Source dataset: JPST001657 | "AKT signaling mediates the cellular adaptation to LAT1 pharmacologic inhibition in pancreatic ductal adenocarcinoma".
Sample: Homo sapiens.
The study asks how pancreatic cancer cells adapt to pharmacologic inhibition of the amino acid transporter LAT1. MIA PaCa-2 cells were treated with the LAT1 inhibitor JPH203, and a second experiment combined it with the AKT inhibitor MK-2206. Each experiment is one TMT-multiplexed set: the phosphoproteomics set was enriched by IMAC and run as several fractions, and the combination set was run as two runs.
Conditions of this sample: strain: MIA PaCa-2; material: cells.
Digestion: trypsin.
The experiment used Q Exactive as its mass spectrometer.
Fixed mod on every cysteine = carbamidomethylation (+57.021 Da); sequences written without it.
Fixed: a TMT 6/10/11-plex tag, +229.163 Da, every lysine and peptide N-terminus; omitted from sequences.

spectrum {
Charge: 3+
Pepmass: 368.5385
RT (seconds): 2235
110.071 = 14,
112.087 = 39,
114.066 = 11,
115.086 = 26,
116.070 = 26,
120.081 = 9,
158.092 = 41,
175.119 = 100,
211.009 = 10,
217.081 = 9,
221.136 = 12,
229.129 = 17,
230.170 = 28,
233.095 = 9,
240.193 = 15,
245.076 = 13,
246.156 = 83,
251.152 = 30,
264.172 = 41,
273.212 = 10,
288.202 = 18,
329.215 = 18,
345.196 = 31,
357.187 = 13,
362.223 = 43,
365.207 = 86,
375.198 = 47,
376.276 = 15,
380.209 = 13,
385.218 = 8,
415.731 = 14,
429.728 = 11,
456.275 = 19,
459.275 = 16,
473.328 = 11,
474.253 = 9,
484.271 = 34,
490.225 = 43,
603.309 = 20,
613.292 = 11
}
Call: DRIDEAR
Est. probability: 99%
Elemental formula: C42[13C]4H79N14[15N]O16 | Monoisotopic mass: 1102.5934 Da | Precursor error: +0.3 ppm | Matched intensity: 65% | Cleavages seen: 6 of 6 | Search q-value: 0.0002 | Species: Homo sapiens | Measured neutral mass: 1102.594 Da
Annotated peaks: 175.119 y1, 365.207 b4^2, 246.156 y2, 375.198 y3, 490.225 y4, 158.092 y1-NH3, 112.087 immonium R-NH3, 484.271 b2-NH3, 345.196 b1, 251.152 b2^2, 230.170 cleaved tag, 603.309 y5, 229.129 y2-NH3, 245.076 int. DE, 380.209 y6^2, 357.187 y3-H2O, 429.728 b5^2, 217.081 int. DE-CO, 385.218 int. RID